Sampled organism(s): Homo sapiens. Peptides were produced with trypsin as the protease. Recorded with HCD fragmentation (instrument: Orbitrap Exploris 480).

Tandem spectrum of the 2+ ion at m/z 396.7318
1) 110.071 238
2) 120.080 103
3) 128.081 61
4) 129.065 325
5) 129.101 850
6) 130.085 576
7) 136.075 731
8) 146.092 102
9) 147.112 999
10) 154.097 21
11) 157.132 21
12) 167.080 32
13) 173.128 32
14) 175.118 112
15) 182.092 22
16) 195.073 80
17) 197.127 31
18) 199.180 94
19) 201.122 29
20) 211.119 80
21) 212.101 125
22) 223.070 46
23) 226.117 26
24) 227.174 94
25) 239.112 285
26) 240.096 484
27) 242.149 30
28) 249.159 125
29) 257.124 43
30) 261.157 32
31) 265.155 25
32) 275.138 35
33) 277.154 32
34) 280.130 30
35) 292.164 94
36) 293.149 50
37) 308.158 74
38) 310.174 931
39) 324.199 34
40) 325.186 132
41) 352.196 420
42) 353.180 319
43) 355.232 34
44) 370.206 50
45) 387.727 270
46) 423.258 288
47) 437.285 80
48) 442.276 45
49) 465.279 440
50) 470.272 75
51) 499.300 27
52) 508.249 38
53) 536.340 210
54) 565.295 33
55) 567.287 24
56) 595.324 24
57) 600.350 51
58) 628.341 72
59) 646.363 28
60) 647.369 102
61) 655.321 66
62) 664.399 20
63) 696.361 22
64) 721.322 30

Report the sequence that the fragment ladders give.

The precursor appears at m/z 396.7318 with charge 2+; its neutral mass is 791.449 Da.

y-ion series, C-terminus onward, starting at 19.018 (water plus a proton):
y1 147.112: +128.094 = K
y2 310.174: +163.062 = Y
y3 423.258: +113.084 = L/I
y4 536.340: +113.082 = L/I
y5 664.399: +128.059 = Q
Difference between MH+ and the last y ion: 128.06 = a mass that would fit Q, or A + G

The b-ion series, read from the N-terminus, with a start of 1.007 (one proton):
b? 129.065: +128.058 = a mass that would fit Q, or A + G
b? 257.124: +128.059 = Q
b? 370.206: +113.082 = L/I
Subtract the last b ion from the whole peptide (MH+, less water): 404.24 = an open gap

Result: <128.058>QLLYK, incomplete where a mass is shown. L is written for L/I.

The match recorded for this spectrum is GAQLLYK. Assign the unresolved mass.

128.058: GA, 128.059 by calculation
Total: 791.454 Da calculated, 791.449 Da from the precursor.

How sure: secure, 98%
Interpreted peaks:
b2 129.07
y1-H2O 129.10
y1-NH3 130.09
immonium Y 136.08
y1 147.11
LL-CO internal 199.18
LL internal 227.17
b3-H2O 239.11
b3-NH3 240.10
QL internal 242.15
LY-CO internal 249.16
b3 257.12
LY internal 277.15
y2-H2O 292.16
y2-NH3 293.15
y2 310.17
b4-H2O 352.20
b4-NH3 353.18
QLL internal 355.23
b4 370.21
p-H2O²⁺ 387.73
y3 423.26
b5-H2O 465.28
y4 536.34
b6-H2O 628.34
y5-NH3 647.37
y5 664.40